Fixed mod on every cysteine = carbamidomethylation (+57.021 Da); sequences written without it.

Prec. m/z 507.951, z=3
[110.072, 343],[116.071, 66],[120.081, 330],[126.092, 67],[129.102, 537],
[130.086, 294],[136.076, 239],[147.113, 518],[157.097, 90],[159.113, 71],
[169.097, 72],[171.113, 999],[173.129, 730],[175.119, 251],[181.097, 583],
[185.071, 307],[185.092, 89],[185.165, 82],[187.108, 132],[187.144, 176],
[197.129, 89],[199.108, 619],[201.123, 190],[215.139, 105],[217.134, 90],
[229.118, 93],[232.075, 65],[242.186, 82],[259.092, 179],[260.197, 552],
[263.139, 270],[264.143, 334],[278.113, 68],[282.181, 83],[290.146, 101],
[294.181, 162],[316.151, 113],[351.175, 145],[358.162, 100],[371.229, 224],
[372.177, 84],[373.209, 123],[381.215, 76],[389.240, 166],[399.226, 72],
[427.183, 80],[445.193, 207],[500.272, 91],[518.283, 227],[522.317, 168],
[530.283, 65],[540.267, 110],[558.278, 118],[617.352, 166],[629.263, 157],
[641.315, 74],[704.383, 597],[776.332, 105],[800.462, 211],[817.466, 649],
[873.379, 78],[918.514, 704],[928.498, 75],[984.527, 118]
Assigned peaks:
mz,ion
147.11,y1
260.20,y2
201.12,b2
129.10,y1-H2O
130.09,y1-NH3
242.19,y2-H2O
371.23,y3-NH3
173.13,a2
351.18,int AAAH
110.07,immonium H
Top hit: TVAAAHNLGDALQLK
Certainty: 0.60
Runners-up: something else - 0.40
Precursor neutral mass: 1520.831 Da

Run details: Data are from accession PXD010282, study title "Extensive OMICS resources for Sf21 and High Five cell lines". Species listed for the study: Spodoptera frugiperda and Trichoplusia ni. Conditions of this sample: strain: Sf21; material: cells; extract: tryptic peptides, high pH reversed-phase prefractionated; method: MaxQuant Andromeda peak list, HCD FTMS. The digestion used trypsin. Processing: isotope clusters collapsed and converted to charge 1; other peaks left as measured.